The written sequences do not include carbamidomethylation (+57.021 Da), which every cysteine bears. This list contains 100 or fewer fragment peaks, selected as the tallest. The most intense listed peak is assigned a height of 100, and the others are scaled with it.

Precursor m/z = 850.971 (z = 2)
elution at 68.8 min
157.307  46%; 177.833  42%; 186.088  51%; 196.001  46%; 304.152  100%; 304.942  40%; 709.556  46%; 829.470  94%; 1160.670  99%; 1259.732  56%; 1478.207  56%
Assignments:
829.470 y7
1160.670 y9
1259.732 y10
186.088 b2
Top hit: GQQQVFK[+56.0262]GLNDK[+56.0262]VK [30%]; else GQQQVFK[+56.0262]GLNDKVK[+56.0262] [10%]
Measured neutral mass: 1699.927 Da

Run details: Derived from Mus musculus. Sample details: strain: 3T3-L1; material: differentiating adipocyte cells; extract: acetyl-lysine peptide immunoaffinity enrichment. Protease used: trypsin. Instrument = Q Exactive HF.